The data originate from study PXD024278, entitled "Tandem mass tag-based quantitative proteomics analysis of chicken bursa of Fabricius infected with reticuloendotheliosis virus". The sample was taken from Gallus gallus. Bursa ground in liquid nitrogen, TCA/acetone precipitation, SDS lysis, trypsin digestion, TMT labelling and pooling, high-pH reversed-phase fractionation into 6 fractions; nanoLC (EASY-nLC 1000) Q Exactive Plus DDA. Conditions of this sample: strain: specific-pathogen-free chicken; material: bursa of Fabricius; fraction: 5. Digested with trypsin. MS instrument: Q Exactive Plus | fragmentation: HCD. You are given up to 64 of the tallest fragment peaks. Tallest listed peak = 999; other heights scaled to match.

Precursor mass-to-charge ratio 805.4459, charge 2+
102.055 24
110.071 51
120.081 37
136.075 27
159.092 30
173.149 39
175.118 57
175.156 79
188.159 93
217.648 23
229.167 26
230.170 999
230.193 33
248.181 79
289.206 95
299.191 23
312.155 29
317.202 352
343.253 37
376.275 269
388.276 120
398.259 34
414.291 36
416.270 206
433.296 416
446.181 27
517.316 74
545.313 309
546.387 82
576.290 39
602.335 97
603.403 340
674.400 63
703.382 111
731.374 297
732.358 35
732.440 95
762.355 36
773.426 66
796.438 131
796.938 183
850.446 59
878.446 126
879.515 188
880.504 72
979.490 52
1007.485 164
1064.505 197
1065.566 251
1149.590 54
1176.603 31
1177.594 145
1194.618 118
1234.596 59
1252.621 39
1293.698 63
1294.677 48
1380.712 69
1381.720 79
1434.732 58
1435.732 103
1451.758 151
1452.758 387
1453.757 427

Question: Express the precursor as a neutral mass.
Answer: (m/z − 1.00728) × 2 = 1608.877 Da.

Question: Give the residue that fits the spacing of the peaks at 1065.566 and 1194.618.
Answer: A gap of 129.052 fits glutamate (E), residue mass 129.043.

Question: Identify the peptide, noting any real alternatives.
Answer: (tmt)-SVEGEFEGIGK(tmt) [99%]

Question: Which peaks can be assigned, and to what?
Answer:
Imm-E 102.055
Imm-F 120.081
cleaved tag 230.170
a1 289.206
b1 317.202
y1 376.275
a2 388.276
b2-H2O 398.259
b2 416.270
y2 433.296
a3 517.316
b3 545.313
y3 546.387
b4 602.335
y4 603.403
a5 703.382
b5 731.374
y5 732.440
prec-H2O(2+) 796.438
prec-NH3(2+) 796.938
a6 850.446
b6 878.446
y6 879.515
a7 979.490
b7 1007.485
b8 1064.505
y8 1065.566
a9 1149.590
y9-H2O 1176.603
b9 1177.594
y9 1194.618
b10 1234.596
y10 1293.698

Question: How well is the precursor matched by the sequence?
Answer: By calculation the m/z is 805.4455, which means an error of +0.5 ppm.